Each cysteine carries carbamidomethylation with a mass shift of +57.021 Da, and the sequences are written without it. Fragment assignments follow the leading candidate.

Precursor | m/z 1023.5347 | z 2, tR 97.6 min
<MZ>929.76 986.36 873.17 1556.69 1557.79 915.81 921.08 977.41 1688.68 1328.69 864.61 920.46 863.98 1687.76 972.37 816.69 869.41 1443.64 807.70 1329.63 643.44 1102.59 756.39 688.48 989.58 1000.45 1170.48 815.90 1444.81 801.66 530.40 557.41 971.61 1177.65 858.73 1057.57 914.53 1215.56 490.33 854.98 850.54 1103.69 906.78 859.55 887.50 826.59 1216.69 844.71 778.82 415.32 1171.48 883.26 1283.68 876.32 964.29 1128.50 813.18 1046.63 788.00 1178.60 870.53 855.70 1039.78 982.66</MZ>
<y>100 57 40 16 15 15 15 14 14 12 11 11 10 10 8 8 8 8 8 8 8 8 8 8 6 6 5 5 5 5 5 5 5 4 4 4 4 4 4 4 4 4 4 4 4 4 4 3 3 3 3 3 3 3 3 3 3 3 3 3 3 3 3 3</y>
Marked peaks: 929.76 b17(2+), 986.36 b18(2+), 873.17 b16(2+), 1556.69 b14, 1557.79 b14+i, 1328.69 b12, 920.46 b17-H2O(2+), 863.98 b16-H2O(2+), 1687.76 b15, 972.37 a9, 816.69 y15(2+), 869.41 b8, 1443.64 b13, 1329.63 b12+i, 643.44 b6, 756.39 b7, 1000.45 b9, 1444.81 b13+i, 1177.65 y11, 490.33 y5, 415.32 b4, 1128.50 b10, 1046.63 y10, 1178.60 y11+i, 870.53 b8+i
Match: IDGEDLLIMKEADIMGIIG
Posterior probability: 0.99
Modifications: none | Calculated monoisotopic mass: 2045.0425 Da | Protein: Co-chaperonin GroES (groES, B5ZRD7) | Protein's organism: Rhizobium leguminosarum | Order taken from the database: I1-E4, D5-L6, E11-A12

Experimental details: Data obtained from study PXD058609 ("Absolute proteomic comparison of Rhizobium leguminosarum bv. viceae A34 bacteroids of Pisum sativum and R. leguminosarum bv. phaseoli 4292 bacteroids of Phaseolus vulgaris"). Experimental condition: material: root nodule bacteroids. Digestion of the proteins employed trypsin. Instrument: LTQ Orbitrap, CID. The fragment scans are low resolution (about ±0.5 m/z).